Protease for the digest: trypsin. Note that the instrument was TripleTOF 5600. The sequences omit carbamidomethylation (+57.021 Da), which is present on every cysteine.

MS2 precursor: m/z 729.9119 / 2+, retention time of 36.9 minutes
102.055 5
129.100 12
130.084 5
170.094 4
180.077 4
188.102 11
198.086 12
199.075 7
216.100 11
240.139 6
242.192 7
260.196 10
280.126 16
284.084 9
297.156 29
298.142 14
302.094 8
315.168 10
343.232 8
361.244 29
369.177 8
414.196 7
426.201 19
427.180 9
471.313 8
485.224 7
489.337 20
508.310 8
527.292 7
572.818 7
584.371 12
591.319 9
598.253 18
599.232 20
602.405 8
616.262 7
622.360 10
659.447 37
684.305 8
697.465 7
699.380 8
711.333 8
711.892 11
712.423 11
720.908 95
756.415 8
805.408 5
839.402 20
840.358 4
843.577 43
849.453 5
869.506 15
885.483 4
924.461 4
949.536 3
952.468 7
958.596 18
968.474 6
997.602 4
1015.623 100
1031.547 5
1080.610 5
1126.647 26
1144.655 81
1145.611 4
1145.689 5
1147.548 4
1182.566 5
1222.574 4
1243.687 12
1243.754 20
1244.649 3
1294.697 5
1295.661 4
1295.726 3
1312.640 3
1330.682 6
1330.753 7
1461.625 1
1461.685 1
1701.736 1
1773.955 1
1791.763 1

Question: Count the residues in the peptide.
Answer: Its length is 14 residues.

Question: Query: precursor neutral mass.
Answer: Using (m/z − 1.00728) × 2, the mass is 1457.809 Da.

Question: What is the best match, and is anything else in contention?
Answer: QSVEGDIAGLKTLK, probability 99%

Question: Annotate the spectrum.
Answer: imm E = 102.06 | y1-NH3 = 130.08 | a2 = 188.10 | b2-H2O = 198.09 | b2-NH3 = 199.08 | b2 = 216.10 | y2 = 260.20 | b3-H2O = 297.16 | b3-NH3 = 298.14 | b3 = 315.17 | y3-H2O = 343.23 | y3 = 361.24 | b4-H2O = 426.20 | b4-NH3 = 427.18 | y4 = 489.34 | y10++ = 508.31 | b12-H2O++ = 591.32 | b6-H2O = 598.25 | b6-NH3 = 599.23 | b6 = 616.26 | y12++ = 622.36 | y6 = 659.45 | b7-H2O = 711.33 | prec-H2O++ = 720.91 | b9-H2O = 839.40 | b9-NH3 = 840.36 | y8 = 843.58 | b10-H2O = 952.47 | y9 = 958.60 | y10-H2O = 997.60 | y10 = 1015.62 | y11-H2O = 1126.65 | y11 = 1144.66 | b13-H2O = 1294.70 | b13-NH3 = 1295.66 | y13 = 1330.75

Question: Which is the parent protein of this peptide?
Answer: Keratin, type I cytoskeletal 47 kDa-like (LOC109084359, A0A9Q9ZTI9), residues 231 to 244; the same sequence is also encoded elsewhere (other genes: 10).

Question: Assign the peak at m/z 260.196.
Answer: m/z 260.196 is labelled y2, which refers to the last 2 residues (LK), charge 1+.